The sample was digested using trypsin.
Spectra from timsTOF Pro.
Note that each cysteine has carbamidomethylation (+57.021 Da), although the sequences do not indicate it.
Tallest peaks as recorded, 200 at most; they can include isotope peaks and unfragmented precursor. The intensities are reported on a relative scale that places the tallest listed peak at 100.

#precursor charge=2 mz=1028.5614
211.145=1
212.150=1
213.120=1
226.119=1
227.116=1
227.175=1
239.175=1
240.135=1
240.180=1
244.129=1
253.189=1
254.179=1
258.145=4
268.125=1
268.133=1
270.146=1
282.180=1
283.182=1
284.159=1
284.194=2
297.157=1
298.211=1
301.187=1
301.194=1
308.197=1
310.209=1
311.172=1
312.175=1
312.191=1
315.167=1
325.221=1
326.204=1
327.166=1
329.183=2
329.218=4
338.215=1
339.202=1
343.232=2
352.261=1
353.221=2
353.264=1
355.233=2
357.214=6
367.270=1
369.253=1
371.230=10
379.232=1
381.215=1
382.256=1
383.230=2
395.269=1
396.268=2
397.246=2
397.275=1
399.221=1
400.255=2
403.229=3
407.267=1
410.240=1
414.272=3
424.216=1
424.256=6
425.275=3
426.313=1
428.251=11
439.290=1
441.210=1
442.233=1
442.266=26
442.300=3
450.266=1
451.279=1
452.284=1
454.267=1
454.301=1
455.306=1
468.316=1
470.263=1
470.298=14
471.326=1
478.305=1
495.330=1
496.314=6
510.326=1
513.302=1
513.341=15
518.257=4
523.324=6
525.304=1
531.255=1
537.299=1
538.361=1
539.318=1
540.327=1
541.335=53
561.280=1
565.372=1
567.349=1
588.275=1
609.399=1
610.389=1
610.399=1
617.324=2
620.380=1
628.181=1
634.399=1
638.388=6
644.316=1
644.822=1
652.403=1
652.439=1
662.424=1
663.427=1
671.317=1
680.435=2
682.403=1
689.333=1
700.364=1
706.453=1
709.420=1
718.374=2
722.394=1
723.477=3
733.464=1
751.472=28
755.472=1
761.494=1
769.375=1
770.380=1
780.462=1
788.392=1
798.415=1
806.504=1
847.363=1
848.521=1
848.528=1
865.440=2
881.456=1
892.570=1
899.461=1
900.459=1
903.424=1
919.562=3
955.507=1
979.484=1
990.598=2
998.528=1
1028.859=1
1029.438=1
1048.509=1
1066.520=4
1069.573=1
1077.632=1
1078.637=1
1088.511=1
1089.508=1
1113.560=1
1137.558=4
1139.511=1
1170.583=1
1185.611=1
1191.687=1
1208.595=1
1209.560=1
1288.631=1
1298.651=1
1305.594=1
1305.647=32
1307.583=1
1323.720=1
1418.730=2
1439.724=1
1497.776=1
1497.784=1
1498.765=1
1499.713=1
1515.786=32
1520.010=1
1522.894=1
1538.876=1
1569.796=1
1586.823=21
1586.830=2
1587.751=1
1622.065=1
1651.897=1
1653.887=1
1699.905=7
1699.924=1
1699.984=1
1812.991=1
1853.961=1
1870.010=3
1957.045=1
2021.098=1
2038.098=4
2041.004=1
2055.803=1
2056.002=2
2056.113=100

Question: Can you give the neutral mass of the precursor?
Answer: Using (m/z − 1.00728) × 2, the mass is 2055.108 Da.

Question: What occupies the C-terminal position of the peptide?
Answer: Lysine, K.

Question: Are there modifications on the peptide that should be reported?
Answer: No modifications to list.

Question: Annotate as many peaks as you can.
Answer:
y4: 403.229
y5: 518.257
y6: 617.324
y7: 718.374
y8: 865.440
y9: 979.484
y10: 1066.520
y11: 1137.558
y12: 1208.595
y13: 1305.647
y14: 1418.730
y15: 1515.786
y16: 1586.823
y17: 1699.905
y18: 1812.991
y19: 1870.010
y20: 1957.045
b3: 244.129
b4: 357.214
b5: 470.298
b6: 541.335
b7: 638.388
b8: 751.472
b9: 848.528
b10: 919.562
b11: 990.598
b12: 1077.632
b17: 1653.887
y3-NH3: 329.183
y7-H2O: 700.364
y10-H2O: 1048.509
y13-H2O++: 644.316
y15-H2O: 1497.776
y15-NH3: 1498.765
y16-NH3: 1569.796
b3-H2O: 226.119
b4-H2O: 339.202
b6-H2O: 523.324
b7-H2O: 620.380
b8-H2O: 733.464
a4: 329.218
a5: 442.300
a6: 513.341
a7: 610.389
a8: 723.477
p: 2056.113
int PI: 211.145
int LL: 227.175
int PAA: 240.135
int SGL: 258.145
int LAP: 282.180
int LLA: 298.211
int PIP: 308.197
int PAAS: 327.166
int IPAA: 353.221
int GLLA: 355.233
int SGLL: 371.230
int APIP: 379.232
int LLAP: 395.269
int PAASN: 441.210
int PAASNF: 588.275
y13-H2O++ M+1: 644.822
b12 M+1: 1078.637

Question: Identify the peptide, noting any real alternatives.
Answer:
1. VSGLLAPIPAASNFTVDGQAK (confident)

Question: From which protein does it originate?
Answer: Long-chain fatty acid transport protein (CCNA_02179, A0A0H3CA13), residues 252 to 272.

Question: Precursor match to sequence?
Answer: The calculated value is m/z 1028.5573, and the resulting error is +4.0 ppm.